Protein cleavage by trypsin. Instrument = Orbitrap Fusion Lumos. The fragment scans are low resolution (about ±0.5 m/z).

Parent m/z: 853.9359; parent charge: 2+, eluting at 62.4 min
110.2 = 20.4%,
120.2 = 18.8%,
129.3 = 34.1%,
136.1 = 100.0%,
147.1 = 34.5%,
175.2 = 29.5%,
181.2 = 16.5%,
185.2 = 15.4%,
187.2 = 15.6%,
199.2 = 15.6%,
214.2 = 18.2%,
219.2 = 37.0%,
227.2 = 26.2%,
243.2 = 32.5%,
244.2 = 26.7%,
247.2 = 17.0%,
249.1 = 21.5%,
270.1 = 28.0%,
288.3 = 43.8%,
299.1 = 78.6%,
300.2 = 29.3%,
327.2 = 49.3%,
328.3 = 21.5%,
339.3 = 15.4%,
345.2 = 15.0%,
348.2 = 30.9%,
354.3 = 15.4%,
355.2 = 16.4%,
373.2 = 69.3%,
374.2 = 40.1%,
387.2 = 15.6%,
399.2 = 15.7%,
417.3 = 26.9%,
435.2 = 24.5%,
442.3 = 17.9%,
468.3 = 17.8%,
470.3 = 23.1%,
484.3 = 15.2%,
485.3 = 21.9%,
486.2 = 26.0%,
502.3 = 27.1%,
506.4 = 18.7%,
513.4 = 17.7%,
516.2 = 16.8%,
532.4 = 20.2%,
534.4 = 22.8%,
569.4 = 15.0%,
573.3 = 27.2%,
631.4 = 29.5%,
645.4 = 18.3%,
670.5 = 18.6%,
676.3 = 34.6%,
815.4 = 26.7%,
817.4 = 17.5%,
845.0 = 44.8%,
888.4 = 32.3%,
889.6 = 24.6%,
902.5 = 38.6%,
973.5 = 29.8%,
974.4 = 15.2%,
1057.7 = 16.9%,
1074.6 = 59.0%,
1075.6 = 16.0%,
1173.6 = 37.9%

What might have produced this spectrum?
GETM[+15.9949]VVTASAIEQNLK
ID confidence: 0.99

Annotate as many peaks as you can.
y(1) 147.1, b(2) 187.2, y(2)-NH3 243.2, b(3)-H2O 270.1, b(3) 288.3, b(4) 435.2, y(4)-H2O 484.3, y(4)-NH3 485.3, y(4) 502.3, b(5)-H2O 516.2, y(5) 631.4, y(7) 815.4, precursor-H2O++ 845.0, y(8) 902.5, y(9) 973.5, y(9) iso1 974.4, y(10) 1074.6, y(10) iso1 1075.6, y(11) 1173.6